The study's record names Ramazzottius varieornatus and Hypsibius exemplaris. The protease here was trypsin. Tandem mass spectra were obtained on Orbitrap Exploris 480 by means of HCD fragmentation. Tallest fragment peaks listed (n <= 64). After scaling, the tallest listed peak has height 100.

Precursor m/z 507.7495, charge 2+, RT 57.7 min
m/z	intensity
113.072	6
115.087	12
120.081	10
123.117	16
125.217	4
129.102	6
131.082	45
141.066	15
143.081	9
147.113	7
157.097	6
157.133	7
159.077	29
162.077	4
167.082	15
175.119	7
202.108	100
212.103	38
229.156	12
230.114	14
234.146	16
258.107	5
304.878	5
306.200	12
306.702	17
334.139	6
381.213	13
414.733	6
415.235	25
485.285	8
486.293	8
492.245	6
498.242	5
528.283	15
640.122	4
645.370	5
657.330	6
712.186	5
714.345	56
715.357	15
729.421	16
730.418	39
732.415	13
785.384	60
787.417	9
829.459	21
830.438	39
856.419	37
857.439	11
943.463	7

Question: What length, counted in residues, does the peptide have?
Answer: 10 amino acid residues.

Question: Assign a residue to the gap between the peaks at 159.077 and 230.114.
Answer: Gap of 71.037 observed, consistent with residue mass 71.037 for alanine (A).

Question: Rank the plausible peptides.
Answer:
1. ASAAGEFFSK - 99%

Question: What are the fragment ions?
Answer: [(785.384, "y7"), (714.345, "y6"), (131.082, "a2"), (212.103, "b3-H2O"), (856.419, "y8"), (159.077, "b2"), (234.146, "y2"), (528.283, "y4"), (141.066, "b2-H2O"), (230.114, "b3"), (381.213, "y3"), (115.087, "AA-CO internal"), (120.081, "imm(F)"), (143.081, "AA internal"), (147.113, "y1"), (943.463, "y9"), (657.330, "y5"), (334.139, "GEF internal"), (129.102, "y1-H2O"), (258.107, "AGE internal")]

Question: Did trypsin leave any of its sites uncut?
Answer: No missed sites.

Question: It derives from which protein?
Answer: Low-density lipoprotein receptor-related protein 1 (BV898_12126, A0A1W0WEM3, Hypsibius exemplaris), residues 715 to 724.

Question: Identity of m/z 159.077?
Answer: For m/z 159.077, the assignment is b2: the first 2 residues (AS), charge 1+.

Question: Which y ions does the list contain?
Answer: y1, y2, y3, y4, y5, y6, y7, y8 and y9.